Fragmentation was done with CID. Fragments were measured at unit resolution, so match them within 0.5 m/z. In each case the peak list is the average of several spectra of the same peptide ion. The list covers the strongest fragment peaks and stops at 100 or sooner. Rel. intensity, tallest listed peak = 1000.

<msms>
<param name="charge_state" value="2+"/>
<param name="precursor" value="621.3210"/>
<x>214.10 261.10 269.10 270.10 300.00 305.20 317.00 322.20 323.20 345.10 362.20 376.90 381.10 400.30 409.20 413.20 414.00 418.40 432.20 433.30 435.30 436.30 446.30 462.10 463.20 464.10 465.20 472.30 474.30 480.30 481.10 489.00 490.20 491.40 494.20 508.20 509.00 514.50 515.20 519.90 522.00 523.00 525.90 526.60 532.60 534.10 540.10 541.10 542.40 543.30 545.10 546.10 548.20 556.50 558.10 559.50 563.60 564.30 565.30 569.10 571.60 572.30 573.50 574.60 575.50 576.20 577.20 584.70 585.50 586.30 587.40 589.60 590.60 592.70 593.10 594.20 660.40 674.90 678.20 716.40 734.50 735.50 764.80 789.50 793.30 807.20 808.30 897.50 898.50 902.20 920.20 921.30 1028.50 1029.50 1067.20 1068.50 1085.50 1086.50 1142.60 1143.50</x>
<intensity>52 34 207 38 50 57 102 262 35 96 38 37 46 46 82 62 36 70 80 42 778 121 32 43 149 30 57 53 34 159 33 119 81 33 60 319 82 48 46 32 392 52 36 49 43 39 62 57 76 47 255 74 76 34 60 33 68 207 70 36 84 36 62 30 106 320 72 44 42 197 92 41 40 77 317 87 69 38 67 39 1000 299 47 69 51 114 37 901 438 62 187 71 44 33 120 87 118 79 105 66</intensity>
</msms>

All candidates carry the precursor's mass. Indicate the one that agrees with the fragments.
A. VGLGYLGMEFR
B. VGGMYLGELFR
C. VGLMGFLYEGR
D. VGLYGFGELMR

Choice B, VGGMYLGELFR. How many b and y ions does each candidate match? 11 for A, 18 for B, 6 for C and 10 for D.

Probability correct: 90%
Not ruled out: VGGMYGLELFR (confidence 10%)
Peak assignments (best match):
mz,ion
322.20,y2
435.30,y3
564.30,y4
734.50,y6
897.50,y7
1028.50,y8
1085.50,y9
1142.60,y10
214.10,b3
345.10,b4
508.20,b5
716.40,y6-H2O
1068.50,y9-NH3
660.40,b7-H2O
436.30,y3 M+1
565.30,y4 M+1
735.50,y6 M+1
898.50,y7 M+1
1029.50,y8 M+1
1086.50,y9 M+1
1143.50,y10 M+1